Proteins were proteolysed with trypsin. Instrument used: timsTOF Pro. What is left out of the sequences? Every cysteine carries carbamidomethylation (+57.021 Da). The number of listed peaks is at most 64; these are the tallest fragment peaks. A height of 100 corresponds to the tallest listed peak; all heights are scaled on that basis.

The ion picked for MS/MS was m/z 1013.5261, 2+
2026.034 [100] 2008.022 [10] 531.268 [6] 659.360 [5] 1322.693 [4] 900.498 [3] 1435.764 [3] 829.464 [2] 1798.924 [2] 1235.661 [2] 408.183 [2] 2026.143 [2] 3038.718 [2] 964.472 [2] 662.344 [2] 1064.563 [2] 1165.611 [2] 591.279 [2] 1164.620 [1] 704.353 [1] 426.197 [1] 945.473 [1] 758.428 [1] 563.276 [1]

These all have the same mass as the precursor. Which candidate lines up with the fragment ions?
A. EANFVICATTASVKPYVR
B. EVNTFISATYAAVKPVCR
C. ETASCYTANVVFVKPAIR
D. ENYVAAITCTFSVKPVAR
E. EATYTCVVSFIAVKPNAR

Selected: B, EVNTFISATYAAVKPVCR.

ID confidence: 99%
Fragment assignments:
426.197 b4-18
531.268 y4
563.276 a5
591.279 b5
659.360 y5
704.353 b6
758.428 y6
829.464 y7
900.498 y8
945.473 b9-18
1164.620 y10
1235.661 y11
1322.693 y12
1435.764 y13
2026.034 p